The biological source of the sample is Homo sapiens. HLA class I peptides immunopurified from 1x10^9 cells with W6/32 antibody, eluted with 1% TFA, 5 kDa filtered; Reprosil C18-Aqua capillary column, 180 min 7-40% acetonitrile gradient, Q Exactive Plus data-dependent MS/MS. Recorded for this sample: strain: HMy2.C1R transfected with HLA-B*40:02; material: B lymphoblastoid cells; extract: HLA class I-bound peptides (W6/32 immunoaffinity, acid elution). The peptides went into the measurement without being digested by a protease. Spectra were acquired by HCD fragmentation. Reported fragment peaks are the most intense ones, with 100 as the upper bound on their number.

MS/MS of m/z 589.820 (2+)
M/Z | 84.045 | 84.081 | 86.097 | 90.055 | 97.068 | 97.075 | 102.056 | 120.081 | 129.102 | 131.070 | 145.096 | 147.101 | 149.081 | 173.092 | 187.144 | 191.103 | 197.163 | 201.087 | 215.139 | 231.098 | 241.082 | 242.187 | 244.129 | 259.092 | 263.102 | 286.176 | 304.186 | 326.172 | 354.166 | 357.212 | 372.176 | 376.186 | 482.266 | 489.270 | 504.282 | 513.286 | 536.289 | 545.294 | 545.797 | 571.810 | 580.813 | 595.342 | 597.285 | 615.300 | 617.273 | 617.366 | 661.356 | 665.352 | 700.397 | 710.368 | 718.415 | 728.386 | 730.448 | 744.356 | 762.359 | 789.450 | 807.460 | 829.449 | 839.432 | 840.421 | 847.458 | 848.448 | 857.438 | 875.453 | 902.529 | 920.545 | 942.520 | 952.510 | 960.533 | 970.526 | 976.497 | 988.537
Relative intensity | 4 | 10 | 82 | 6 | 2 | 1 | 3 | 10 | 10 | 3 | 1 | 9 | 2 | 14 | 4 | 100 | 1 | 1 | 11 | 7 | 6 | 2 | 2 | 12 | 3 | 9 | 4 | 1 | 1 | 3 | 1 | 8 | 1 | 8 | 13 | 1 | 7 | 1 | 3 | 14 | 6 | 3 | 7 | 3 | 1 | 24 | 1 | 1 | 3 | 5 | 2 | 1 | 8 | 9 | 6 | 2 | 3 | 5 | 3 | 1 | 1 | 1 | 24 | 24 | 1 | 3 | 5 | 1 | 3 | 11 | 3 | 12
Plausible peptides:
- EEIKDFLLTA (99%)
PTMs: none
Chemical formula: C54H87N11O18
Calculated mass: 1177.6231 Da
Intensity explained: 79%
Bond coverage: 7 of 9
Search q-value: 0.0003
Source protein: Large ribosomal subunit protein eL38 (RPL38, P63173)
Location: 6-15
Organism: Homo sapiens
Neutral mass: 1177.625 Da
What each peak is: 90.055 y1 +A, 191.103 y2 +T, 304.186 y3 +L, 807.460 y7, 920.545 y8 +I, 259.092 b2 +EE, 372.176 b3 +I, 615.300 b5 +KD, 762.359 b6 +F, 875.453 b7 +L, 988.537 b8 +L, 545.294 b9 2+ +T, 173.092 y2-H2O, 286.176 y3-H2O, 661.356 y6-H2O, 789.450 y7-H2O, 902.529 y8-H2O, 241.082 b2-H2O, 354.166 b3-H2O, 482.266 b4-H2O, 597.285 b5-H2O, 744.356 b6-H2O, 857.438 b7-H2O, 970.526 b8-H2O, 536.289 b9-H2O 2+, 102.056 a1, 231.098 a2, 847.458 a7, 960.533 a8, 580.813 p-H2O 2+, 187.144 int. LT-CO, 215.139 int. LT, 242.187 int. IK, 244.129 int. KD, 263.102 int. DF, 357.212 int. IKD, 376.186 int. DFL, 489.270 int. DFLL, 504.282 int. IKDF, 84.045 E-H2O immonium, 84.081 K-NH3 immonium, 86.097 L/I immonium, 120.081 F immonium